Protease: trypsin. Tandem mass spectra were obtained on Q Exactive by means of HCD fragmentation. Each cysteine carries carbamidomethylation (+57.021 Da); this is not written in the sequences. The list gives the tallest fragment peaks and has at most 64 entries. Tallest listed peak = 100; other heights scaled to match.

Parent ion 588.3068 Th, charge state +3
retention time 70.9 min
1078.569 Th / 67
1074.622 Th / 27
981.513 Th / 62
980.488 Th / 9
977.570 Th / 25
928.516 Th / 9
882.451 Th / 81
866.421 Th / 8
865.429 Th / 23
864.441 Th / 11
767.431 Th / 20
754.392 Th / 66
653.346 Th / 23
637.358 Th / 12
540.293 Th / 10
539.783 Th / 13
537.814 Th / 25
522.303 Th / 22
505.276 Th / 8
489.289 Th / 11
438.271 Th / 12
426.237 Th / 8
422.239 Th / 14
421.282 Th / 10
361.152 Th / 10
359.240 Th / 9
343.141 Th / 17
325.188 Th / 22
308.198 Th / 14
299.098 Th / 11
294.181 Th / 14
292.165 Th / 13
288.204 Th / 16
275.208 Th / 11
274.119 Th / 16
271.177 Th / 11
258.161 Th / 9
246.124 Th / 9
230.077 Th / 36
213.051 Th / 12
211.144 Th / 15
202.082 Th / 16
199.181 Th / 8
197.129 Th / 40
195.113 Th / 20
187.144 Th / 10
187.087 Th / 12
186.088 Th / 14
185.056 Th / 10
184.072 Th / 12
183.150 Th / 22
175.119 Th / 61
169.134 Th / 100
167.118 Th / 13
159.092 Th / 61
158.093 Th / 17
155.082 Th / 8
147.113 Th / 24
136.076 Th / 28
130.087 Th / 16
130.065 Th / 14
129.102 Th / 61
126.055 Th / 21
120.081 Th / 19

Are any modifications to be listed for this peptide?
None.

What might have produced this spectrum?
NDSSWVPPIISEYKK, 0.99

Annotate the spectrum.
{"129.102": "y1-H2O", "130.087": "y1-NH3", "136.076": "immonium Y", "147.113": "y1", "159.092": "immonium W", "202.082": "a2", "213.051": "b2-NH3", "230.077": "b2", "275.208": "y2", "294.181": "internal VPP", "299.098": "b3-H2O", "308.198": "internal PPI", "343.141": "internal SSW-H2O", "361.152": "internal SSW", "421.282": "internal PPII", "438.271": "y3", "489.289": "y8++", "537.814": "y9++", "637.358": "internal PPIISE", "767.431": "y6", "977.570": "y8", "1074.622": "y9"}

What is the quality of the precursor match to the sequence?
The calculated m/z equals 588.3052; accordingly, the error equals +2.7 ppm.

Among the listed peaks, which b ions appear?
b2.

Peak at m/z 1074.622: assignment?
The ion y9 gives the peak at m/z 1074.622; it corresponds to the last 9 residues (PPIISEYKK), charge 1+.